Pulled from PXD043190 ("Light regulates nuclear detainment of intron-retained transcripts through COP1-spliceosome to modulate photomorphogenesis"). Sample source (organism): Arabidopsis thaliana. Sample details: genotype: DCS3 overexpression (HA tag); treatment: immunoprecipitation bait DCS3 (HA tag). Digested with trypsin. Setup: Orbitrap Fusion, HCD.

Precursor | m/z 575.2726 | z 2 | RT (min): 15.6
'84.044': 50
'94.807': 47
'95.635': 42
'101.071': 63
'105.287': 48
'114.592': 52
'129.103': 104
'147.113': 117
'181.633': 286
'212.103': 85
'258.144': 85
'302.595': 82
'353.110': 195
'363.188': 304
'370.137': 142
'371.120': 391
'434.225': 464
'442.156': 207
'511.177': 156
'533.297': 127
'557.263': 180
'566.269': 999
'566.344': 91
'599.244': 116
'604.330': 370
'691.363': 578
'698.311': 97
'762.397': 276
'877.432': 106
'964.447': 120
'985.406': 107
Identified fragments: 147.11 is y1, 363.19 is y3, 434.23 is y4, 533.30 is y5, 604.33 is y6, 691.36 is y7, 762.40 is y8, 877.43 is y9, 964.45 is y10, 129.10 is y1-H2O, 370.14 is b4-H2O, 371.12 is b4-NH3, 442.16 is b5-NH3, 599.24 is b7-H2O, 698.31 is b8-H2O, 985.41 is b11-H2O, 101.07 is a1, 566.27 is precursor-H2O++, 258.14 is int SAV, 84.04 is Imm-Q-NH3
ID: QGSDASAVATDK (confidence 99%)
Monoisotopic mass: 1148.5309 Da
Backbone bonds with an ion: 9 of 11
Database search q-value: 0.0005
Residues the ladder does not order: Q1-G2, T10-D11